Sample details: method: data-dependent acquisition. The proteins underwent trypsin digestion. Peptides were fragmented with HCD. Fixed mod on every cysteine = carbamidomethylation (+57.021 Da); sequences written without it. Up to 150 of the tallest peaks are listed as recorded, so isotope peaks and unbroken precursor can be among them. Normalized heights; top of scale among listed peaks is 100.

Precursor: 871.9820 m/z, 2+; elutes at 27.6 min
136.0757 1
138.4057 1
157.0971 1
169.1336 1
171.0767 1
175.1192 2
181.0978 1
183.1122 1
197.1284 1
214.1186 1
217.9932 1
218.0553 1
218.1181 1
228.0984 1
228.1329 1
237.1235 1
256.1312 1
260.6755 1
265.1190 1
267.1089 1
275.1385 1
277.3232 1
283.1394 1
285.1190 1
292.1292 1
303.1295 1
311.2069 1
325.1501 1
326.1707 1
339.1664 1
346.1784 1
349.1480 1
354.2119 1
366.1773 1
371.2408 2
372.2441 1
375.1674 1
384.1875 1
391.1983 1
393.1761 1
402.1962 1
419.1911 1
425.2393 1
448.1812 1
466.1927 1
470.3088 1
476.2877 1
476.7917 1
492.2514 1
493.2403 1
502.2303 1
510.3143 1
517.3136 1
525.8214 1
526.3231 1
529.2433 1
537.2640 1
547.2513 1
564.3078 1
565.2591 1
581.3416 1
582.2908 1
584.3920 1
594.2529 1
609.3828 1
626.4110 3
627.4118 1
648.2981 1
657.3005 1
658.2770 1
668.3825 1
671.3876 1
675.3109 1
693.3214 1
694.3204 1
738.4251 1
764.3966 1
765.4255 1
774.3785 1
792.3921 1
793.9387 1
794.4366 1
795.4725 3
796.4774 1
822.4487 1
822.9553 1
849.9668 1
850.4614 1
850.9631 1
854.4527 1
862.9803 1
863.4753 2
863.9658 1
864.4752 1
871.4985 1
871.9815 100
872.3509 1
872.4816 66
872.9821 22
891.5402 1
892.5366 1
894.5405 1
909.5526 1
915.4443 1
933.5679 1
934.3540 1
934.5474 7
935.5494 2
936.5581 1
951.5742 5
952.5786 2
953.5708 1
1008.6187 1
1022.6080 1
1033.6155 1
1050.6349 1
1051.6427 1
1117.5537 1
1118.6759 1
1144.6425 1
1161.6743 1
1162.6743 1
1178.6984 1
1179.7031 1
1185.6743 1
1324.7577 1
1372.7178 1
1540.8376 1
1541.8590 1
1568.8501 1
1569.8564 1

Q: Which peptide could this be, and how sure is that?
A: {"VGGSTYQVPVEVRPVR": "secure, 99%"}

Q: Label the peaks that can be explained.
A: 136.0757 immonium Y, 157.0971 b2+, 169.1336 int VP-CO, 175.1192 y1+, 197.1284 int VP, 214.1186 b3+, 228.1329 int QV, 237.1235 int TY-CO, 265.1190 int TY, 283.1394 b4-H2O+, 292.1292 int YQ, 303.1295 int GGST, 326.1707 int PVE, 354.2119 y3-NH3+, 371.2408 y3+, 372.2441 y3+ M+1, 375.1674 int TYQ-H2O, 384.1875 b5-H2O+, 391.1983 int YQV, 393.1761 int TYQ, 402.1962 b5+, 425.2393 int VPVE, 476.2877 y8++, 476.7917 y8++ M+1, 510.3143 y4-NH3+, 517.3136 y9-NH3++, 525.8214 y9++, 526.3231 y9++ M+1, 537.2640 a6+, 547.2513 b6-H2O+, 565.2591 b6+, 581.3416 y10-NH3++, 609.3828 y5-NH3+, 626.4110 y5+, 627.4118 y5+ M+1, 671.3876 y11++, 675.3109 b7-H2O+, 693.3214 b7+, 694.3204 b7+ M+1, 738.4251 y6-NH3+, 764.3966 a8+, 765.4255 y13++, 774.3785 b8-H2O+, 792.3921 b8+, 793.9387 y14++, 794.4366 y14++ M+1, 822.4487 y15++, 822.9553 y15++ M+1, 862.9803 precursor-H2O++, 863.4753 precursor-NH3++, 871.9815 precursor++, 872.4816 precursor++ M+1, 872.9821 precursor++ M+2, 933.5679 y8-H2O+, 934.5474 y8-NH3+, 935.5494 y8-NH3+ M+1, 936.5581 y8-NH3+ M+2, 951.5742 y8+, 952.5786 y8+ M+1, 1033.6155 y9-NH3+, 1050.6349 y9+, 1051.6427 y9+ M+1, 1117.5537 b11+, 1161.6743 y10-NH3+, 1162.6743 y10-NH3+ M+1, 1178.6984 y10+, 1179.7031 y10+ M+1, 1372.7178 b13+, 1568.8501 b15+, 1569.8564 b15+ M+1